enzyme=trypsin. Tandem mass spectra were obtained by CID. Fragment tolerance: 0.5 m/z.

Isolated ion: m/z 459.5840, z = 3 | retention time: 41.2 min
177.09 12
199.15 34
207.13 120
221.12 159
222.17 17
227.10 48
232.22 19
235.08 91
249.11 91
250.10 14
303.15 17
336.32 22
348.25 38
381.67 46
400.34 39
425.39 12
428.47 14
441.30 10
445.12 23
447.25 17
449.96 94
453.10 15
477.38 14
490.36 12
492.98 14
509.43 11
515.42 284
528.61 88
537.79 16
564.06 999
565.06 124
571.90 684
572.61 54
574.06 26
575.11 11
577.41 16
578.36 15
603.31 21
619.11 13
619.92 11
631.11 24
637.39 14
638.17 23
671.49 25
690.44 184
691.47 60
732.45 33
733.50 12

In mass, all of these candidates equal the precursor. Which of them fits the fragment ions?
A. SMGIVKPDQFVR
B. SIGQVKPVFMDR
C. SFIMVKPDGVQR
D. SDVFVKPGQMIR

Chosen: C (SFIMVKPDGVQR). Matched b and y ions stand at 2 for A, 0 for B, 12 for C and 1 for D.

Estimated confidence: 99%
Annotation:
571.90 → y10++
515.42 → y9++
207.13 → a2
449.96 → y8++
235.08 → b2
381.67 → y10+++
400.34 → y7++
348.25 → b3
671.49 → y6
336.32 → y6++